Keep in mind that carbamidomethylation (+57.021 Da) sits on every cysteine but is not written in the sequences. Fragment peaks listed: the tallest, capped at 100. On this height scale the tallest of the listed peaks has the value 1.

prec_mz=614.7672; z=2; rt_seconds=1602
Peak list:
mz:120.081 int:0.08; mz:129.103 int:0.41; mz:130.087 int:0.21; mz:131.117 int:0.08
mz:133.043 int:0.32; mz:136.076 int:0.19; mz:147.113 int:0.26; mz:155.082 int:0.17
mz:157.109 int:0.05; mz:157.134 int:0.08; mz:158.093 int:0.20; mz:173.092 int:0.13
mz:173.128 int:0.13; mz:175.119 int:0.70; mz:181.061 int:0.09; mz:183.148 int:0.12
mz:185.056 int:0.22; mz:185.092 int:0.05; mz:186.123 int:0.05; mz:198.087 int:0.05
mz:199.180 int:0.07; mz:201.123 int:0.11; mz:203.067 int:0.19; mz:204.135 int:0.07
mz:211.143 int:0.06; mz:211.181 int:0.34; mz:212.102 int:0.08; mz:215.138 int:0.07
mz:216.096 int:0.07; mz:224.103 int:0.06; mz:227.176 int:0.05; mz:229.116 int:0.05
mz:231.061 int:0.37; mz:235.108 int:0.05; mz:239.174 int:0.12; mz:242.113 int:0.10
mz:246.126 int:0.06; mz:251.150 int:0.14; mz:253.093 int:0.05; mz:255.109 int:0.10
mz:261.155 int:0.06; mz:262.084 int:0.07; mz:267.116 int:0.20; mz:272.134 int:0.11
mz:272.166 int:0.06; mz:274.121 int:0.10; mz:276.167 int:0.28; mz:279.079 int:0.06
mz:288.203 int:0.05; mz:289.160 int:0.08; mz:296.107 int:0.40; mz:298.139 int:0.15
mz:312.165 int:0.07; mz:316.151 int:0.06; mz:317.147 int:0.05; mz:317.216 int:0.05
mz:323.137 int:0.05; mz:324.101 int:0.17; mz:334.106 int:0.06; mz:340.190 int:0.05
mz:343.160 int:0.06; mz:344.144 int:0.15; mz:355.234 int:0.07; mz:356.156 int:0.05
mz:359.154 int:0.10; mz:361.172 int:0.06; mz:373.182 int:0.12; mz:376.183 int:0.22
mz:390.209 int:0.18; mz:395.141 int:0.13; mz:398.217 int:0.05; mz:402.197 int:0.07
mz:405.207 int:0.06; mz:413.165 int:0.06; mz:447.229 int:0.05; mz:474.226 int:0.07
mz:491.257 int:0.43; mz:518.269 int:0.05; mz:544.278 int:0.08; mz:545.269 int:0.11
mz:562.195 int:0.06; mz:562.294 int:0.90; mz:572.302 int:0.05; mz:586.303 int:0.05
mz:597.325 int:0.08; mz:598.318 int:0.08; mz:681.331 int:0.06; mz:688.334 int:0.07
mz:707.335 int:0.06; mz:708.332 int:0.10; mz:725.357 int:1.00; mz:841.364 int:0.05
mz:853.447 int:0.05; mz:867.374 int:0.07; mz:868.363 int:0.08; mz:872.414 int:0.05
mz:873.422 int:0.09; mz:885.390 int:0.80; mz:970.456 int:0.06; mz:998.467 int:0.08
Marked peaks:
725.357: y_6
562.294: y_5
885.390: y_7
175.119: y_1
491.257: y_4
296.107: int CY-CO
231.061: b_2
133.043: imm. C(cam)
158.093: y_1-NH3
136.076: imm. Y
203.067: a_2
390.209: y_3
324.101: int CY
155.082: int AT-H2O
344.144: b_3
395.141: int CYA
173.092: int AT
373.182: y_3-NH3
201.123: int DI-CO
545.269: y_5-NH3
272.134: y_2-NH3
274.121: int IC
708.332: y_6-NH3
289.160: y_2
998.467: y_8
868.363: y_7-NH3
544.278: y_5-H2O
474.226: y_4-NH3
216.096: int TN
867.374: y_7-H2O
316.151: a_3
246.126: int IC-CO
198.087: int TN-H2O
229.116: int DI
235.108: int YA
317.147: int TTN
157.109: y_1-H2O
Likeliest peptide: DDICYATTNR
Estimated confidence: 99%
Alternatives: none in contention
Modified residues: only the fixed ones; Calculated monoisotopic mass: 1227.5190 Da; Mass error: +0.7 ppm; Intensity explained: 57%; Bond coverage: 8 of 9; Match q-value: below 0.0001; Neutral mass: 1227.520 Da

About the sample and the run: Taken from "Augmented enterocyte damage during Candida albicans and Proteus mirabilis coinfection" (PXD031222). The study's record names Candida albicans and Proteus mirabilis HI4320. Digestion of the proteins employed trypsin. What were the spectra measured on? Q Exactive HF.